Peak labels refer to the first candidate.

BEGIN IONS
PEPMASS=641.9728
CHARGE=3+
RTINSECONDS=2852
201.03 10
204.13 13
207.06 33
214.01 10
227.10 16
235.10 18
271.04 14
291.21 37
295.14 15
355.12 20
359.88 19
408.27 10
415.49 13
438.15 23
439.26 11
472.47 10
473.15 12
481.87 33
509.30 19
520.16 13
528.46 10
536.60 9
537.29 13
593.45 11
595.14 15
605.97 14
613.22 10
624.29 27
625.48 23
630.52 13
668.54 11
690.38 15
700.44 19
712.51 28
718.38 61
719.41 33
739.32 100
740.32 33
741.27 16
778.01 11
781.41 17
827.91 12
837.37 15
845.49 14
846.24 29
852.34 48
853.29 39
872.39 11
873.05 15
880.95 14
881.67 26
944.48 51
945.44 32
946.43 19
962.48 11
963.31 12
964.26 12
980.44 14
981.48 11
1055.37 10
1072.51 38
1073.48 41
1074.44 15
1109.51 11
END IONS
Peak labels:
m/z 204.13: y2
m/z 291.21: y3
m/z 438.15: y4
m/z 509.30: y5
m/z 624.29: y6
m/z 739.32: y7
m/z 852.34: y8
m/z 980.44: y9
m/z 1109.51: y10
m/z 845.49: y15++
m/z 235.10: b2
m/z 520.16: b4
m/z 718.38: b6
m/z 359.88: b6++
m/z 408.27: b7++
m/z 944.48: b8
m/z 1072.51: b9
m/z 593.45: b10++
m/z 962.48: y9-H2O
m/z 481.87: y9-H2O++
m/z 207.06: a2
m/z 690.38: a6
m/z 719.41: b6 13C
m/z 740.32: y7 13C
m/z 945.44: b8 13C
m/z 981.48: y9 13C
Putative peptide: YAERPTPEQIDDAFSGK
Confidence: 99%
Elemental formula: C84H126N22O30
Monoisotopic mass: 1922.9010 Da
Error: -2.3 ppm
Cleavage: one end was not made by the enzyme

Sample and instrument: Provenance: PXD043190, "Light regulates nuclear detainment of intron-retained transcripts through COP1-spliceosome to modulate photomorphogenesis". Sample from Arabidopsis thaliana. Sample conditions: genotype: DCS5 overexpression (YFP tag); treatment: immunoprecipitation bait DCS5 (YFP tag). For digestion, trypsin was used. Fragmentation by HCD; spectra measured on Orbitrap Fusion. Fragment masses are of low resolution, good to about 0.5 m/z.